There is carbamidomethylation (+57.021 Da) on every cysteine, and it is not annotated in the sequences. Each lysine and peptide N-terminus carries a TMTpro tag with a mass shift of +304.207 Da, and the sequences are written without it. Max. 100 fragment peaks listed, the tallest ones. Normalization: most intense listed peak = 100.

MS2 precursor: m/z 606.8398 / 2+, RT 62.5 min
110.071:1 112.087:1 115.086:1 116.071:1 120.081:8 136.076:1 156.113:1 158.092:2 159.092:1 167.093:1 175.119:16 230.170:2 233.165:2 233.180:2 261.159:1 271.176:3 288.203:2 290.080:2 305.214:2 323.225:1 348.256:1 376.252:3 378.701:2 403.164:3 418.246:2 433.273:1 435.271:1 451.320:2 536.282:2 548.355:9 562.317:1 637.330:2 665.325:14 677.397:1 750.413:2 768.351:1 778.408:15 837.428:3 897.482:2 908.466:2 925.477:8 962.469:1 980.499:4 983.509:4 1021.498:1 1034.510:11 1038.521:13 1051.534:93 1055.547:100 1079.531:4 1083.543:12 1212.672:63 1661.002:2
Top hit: ACELFLR
ID confidence: secure
Modifications: only the fixed ones
Calculated mass: 1211.6657 Da
Explained intensity: 38%
Bonds covered: 6 of 6
Source protein: Exocyst complex component 8 (Exoc8, O54924)
Protein positions: 418-424
Residues the ladder does not order: none
Peak identities:
175.119	y1
288.203	y2
435.271	y3
548.355	y4
677.397	y5
837.428	y6
376.252	b1
536.282	b2
665.325	b3
778.408	b4
925.477	b5
158.092	y1-17
271.176	y2-17
418.246	y3-17
348.256	a1
637.330	a3
750.413	a4
897.482	a5
1212.672	precursor
403.164	int(CEL)
112.087	immonium R-17
120.081	immonium F
305.214	tag ion

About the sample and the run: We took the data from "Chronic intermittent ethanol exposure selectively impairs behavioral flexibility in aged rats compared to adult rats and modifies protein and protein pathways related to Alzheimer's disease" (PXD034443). The sample comes from Rattus norvegicus. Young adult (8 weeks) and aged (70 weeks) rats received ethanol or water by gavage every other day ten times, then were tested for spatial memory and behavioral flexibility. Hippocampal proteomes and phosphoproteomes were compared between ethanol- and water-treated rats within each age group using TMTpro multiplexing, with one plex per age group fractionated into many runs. The enzyme used for digestion was trypsin. Measurements were performed with Q Exactive HF as the instrument.